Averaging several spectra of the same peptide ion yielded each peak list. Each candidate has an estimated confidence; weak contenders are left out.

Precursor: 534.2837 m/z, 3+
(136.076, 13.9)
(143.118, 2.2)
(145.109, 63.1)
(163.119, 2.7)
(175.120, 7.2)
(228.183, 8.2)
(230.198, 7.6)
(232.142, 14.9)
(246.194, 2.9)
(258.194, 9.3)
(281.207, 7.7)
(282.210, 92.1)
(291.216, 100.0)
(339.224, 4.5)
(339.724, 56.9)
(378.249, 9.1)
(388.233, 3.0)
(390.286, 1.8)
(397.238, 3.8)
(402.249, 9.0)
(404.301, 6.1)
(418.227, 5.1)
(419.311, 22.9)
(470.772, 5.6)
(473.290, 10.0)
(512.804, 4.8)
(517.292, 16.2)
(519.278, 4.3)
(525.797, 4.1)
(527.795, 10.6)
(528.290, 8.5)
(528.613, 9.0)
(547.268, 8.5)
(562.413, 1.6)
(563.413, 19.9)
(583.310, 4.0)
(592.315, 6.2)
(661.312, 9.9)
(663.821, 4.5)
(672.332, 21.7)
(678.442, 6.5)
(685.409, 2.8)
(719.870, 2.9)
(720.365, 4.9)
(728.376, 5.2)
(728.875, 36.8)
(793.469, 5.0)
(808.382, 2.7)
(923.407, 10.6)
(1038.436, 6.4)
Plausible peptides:
1. (+144.10)-LC(+57.02)ENFDDK(+144.10)K(+144.10), probability 99%
Formula: C61[13C]9H113N16[15N]3O21S | Monoisotopic mass: 1599.8292 Da | Cleavages seen: 8 of 8 | Residues the ladder does not order: none
Peaks accounted for: 145.11 = cleaved tag, 230.20 = a1, 258.19 = b1, 282.21 = y2^2, 291.22 = y1, 339.72 = y3^2, 388.23 = y4-18^2, 397.24 = y4^2, 418.23 = b2, 470.77 = y5^2, 519.28 = a3, 527.80 = y6^2, 528.29 = y6^2 iso1, 528.61 = p-17^3, 547.27 = b3, 563.41 = y2, 583.31 = y7-18^2, 592.32 = y7^2, 661.31 = b4, 663.82 = y8-17^2, 672.33 = y8^2, 678.44 = y3, 793.47 = y4, 808.38 = b5, 923.41 = b6, 1038.44 = b7

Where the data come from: The sample was prepared from Plasmodium falciparum. Fragmentation method: HCD.